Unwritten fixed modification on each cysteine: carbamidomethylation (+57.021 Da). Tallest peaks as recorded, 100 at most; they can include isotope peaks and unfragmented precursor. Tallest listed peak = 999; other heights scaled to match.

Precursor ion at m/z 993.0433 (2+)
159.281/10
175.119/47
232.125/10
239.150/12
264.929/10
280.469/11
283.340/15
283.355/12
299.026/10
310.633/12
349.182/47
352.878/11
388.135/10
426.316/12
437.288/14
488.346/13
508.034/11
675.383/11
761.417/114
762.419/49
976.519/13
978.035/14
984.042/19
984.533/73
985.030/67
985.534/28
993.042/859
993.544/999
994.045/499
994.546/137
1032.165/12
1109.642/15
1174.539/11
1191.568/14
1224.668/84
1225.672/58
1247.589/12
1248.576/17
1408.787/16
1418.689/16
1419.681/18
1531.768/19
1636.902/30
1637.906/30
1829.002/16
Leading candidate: RVVVIGIGNSGGDIAVESSR - 99%
Modified residues: none
Calculated mass: 1984.0702 Da
Error: +1.0 ppm
Matched intensity: 94%
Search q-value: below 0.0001
From protein: Flavin-containing monooxygenase (LOC127350568, A0A8C4DID8)
Position in protein: 187-206
Precursor neutral mass: 1984.072 Da
Ion assignments:
  175.12 y1
  349.18 y3
  761.42 y7
  1191.57 y12
  1248.58 y13
  1418.69 y15
  1531.77 y16
  1109.64 b12
  1224.67 b13
  1408.79 b15
  1636.90 b17
  1174.54 y12-NH3
  239.15 b2-NH3
  437.29 b4-NH3
  984.04 prec-H2O++
  984.53 prec-NH3++
  993.04 prec++
  762.42 y7 M+1
  985.03 prec-NH3++ M+1
  985.53 prec-NH3++ M+2
  993.54 prec++ M+1
  994.05 prec++ M+2
  994.55 prec++ M+3
  1225.67 b13 M+1
  1419.68 y15 M+1
  1637.91 b17 M+1

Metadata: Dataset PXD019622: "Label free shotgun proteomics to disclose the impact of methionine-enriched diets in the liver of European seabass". Species: Dicentrarchus labrax. European seabass juveniles were fed plant-based diets with four dietary methionine levels (0.77%, 1%, 1.36% and 1.66% w/w; 1% is the reference diet) for 85 days in triplicate tanks. Liver proteomes of three fish per tank (nine per diet) were compared by label-free shotgun proteomics to assess the hepatic response to methionine supplementation. Sample details: material: liver; time: 85 days of feeding. The digestion used trypsin. MS used: Q Exactive.